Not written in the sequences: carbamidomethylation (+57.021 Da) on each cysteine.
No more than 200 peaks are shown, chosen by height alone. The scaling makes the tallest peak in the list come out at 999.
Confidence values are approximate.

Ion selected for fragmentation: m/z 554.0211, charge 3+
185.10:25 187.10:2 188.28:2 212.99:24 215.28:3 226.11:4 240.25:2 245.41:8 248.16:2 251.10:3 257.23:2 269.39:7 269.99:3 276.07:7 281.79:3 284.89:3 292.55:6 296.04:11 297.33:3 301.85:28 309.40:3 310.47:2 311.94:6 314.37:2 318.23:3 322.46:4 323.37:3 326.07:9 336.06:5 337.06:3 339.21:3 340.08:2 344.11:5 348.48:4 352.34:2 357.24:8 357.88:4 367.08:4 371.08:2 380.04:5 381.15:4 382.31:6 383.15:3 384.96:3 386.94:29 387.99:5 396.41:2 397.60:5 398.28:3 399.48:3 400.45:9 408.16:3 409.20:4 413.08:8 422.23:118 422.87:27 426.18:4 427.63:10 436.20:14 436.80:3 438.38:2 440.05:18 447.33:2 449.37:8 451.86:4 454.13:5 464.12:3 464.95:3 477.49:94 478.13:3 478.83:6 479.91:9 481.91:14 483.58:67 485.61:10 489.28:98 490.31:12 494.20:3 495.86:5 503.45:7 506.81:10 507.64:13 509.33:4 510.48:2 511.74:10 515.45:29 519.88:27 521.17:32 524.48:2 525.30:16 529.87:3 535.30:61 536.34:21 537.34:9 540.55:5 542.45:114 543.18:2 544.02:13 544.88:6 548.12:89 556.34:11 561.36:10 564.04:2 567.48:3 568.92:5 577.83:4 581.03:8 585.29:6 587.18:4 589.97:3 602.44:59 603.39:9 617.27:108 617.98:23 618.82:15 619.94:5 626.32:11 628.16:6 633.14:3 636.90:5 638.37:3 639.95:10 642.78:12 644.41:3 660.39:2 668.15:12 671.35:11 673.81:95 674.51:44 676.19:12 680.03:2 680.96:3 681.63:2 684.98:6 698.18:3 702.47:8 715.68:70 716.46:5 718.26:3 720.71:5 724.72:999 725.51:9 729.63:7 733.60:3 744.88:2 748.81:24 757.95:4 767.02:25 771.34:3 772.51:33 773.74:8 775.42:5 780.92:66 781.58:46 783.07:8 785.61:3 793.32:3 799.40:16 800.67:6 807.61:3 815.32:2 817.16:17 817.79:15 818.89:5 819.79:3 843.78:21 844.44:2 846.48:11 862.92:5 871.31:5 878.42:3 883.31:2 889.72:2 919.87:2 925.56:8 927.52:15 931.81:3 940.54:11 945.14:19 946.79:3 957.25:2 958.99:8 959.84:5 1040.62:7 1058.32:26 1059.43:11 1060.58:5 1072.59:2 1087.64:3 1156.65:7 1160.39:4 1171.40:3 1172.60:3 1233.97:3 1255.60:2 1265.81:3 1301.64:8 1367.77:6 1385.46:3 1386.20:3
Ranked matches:
1. VLTLFKDAGLITLKK: 99%
Modified residues: none | Chemical formula: C79H138N18O20 | Error: +4.8 ppm | Matched intensity: 55% | Bonds covered: 8 of 14 | Species: Lactiplantibacillus plantarum | Precursor neutral mass: 1659.041 Da | Stretches of unproven order: F5-D7, G9-L10, T12-K15
Fragment ions:
mz,ion
185.10,a2
301.85,y5++
386.94,y7++
422.23,y8++
477.49,y13-H2O+++
483.58,y13+++
489.28,y4
490.31,y4 iso1
548.12,parent-H2O+++
602.44,y5
603.39,y5 iso1
617.27,y11++
673.81,y12++
724.72,y13++
772.51,y7
780.92,y14++

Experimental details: The sample comes from Lactiplantibacillus plantarum WCFS1. Culture supernatant proteins TCA-precipitated, SDS-PAGE, five gel slices per sample, in-gel trypsin digestion, C18 cleanup, nanoLC (EASY-nLC) on LTQ Orbitrap XL, label-free quantitation. The sample: strain: WCFS1; material: culture supernatant proteins; medium: chemically defined medium; extract: TCA precipitation, SDS-PAGE gel slices; genotype: lgt deletion mutant; fraction: gel slice 5. Digestion: trypsin. Precursors were fragmented using CID. MS2 resolution: low (0.5 m/z tolerance).